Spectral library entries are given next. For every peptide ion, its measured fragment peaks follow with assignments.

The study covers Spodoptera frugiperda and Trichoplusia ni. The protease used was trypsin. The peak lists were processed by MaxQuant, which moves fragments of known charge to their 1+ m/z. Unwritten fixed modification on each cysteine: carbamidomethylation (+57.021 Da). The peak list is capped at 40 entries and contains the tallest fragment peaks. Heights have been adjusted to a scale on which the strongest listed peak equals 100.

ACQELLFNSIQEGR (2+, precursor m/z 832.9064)
110.072 7
115.087 8
120.081 11 imm F
129.103 7
133.043 12 imm C(cam)
136.076 8
175.119 19 y1
204.080 10 a2
215.049 14
232.075 28 b2
232.141 25 y2
240.098 6 int(QE-H2O)
241.082 6
258.110 28 int(QE)
272.172 12
289.097 17 int(CQ)
354.167 9
355.126 8
360.133 16 b3
361.183 13 y3
371.193 17 int(QEL)
418.140 14 int(CQE)
472.217 6 y4-NH3
489.177 21 b4
489.244 15 y4
531.225 6 int(CQEL)
557.238 8
574.266 6
602.344 8
689.359 23 y6
786.374 8 y7-NH3
803.401 48 y7
933.443 10 y8-NH3
950.470 100 y8
1046.531 8 y9-NH3
1063.554 79 y9
1176.639 43 y10
1305.681 30 y11
1416.716 7 y12-NH3
1433.740 15 y12
How sure: confident

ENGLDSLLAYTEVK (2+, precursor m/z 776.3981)
110.071 31
120.081 88
129.102 37 y1-H2O
130.086 20 y1-NH3
136.076 100 imm Y
143.118 14
147.113 38 y1
173.128 87
175.119 45
183.149 41
201.123 40
211.144 28
213.086 21
226.082 36 b2-H2O
227.102 15
228.134 15
235.107 17
244.093 16 b2
246.181 20 y2
258.124 18
263.102 12
283.104 31 b3-H2O
301.113 21 b3
319.162 13
327.099 13
341.145 19
351.166 31
413.165 16
437.177 22
454.231 13
476.271 23 y4
639.333 25 y5
710.370 27 y6
823.454 35 y7
956.473 22
983.530 27
985.546 28
1000.383 20
1138.596 30 y10
1227.502 21
How sure: confident

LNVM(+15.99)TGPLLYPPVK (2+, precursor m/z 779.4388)
129.102 4 y1-H2O
130.086 4 y1-NH3
136.076 4 imm Y
147.113 9 y1
166.086 13
183.113 9
186.124 5 int(NV-CO)
187.144 33
197.129 3 int(PV)
200.139 4 a2
211.108 7 b2-NH3
214.119 3 int(NV)
215.139 22
228.134 46 b2
229.118 3
246.181 4 y2
247.111 6 int(VM(+15.99))
249.090 5 int(M(+15.99)T)
294.181 9 int(PPV)
312.192 13
324.226 3 int(PLL)
327.203 11 b3
343.234 13 y3
361.155 3 int(NVM(+15.99))
422.277 7 y4-H2O
440.287 100 y4
464.289 3
480.282 6
603.350 14 y5
627.350 5
645.362 3
676.404 4
716.434 5 y6
773.455 20
887.499 4
926.570 11 y8
983.593 13 y9
1084.640 14 y10
1167.678 7 y11-CH4SO
1232.576 6
How sure: confident